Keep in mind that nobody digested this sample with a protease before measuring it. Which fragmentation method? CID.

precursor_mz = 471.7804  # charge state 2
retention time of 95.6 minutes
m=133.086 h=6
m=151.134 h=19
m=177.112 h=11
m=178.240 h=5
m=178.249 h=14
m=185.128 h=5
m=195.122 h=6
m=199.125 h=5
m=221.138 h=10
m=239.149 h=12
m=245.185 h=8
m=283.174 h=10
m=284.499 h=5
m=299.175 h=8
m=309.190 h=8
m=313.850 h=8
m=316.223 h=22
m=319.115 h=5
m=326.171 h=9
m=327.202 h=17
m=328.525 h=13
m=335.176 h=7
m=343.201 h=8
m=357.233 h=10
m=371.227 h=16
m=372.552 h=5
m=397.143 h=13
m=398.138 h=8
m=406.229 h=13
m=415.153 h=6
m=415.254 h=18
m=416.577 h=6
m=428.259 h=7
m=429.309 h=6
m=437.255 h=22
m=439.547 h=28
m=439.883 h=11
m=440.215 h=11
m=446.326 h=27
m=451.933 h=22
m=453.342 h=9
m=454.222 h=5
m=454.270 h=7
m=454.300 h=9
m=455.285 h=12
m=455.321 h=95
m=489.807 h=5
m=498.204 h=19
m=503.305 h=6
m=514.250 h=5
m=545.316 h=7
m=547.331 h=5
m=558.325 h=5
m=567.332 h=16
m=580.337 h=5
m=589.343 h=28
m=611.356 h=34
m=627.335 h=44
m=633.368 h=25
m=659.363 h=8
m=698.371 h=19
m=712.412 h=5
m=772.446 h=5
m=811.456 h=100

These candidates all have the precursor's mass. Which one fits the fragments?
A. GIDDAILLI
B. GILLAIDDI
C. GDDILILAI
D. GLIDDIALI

Selected: D, GLIDDIALI. The number of matched b and y ions is 4 for A, 3 for B, 5 for C and 9 for D.

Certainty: 95%
Ions assigned:
y2	245.185
y3	316.223
y4	429.309
b5	514.250
b6	627.335
y6	659.363
b7	698.371
y7	772.446
b8	811.456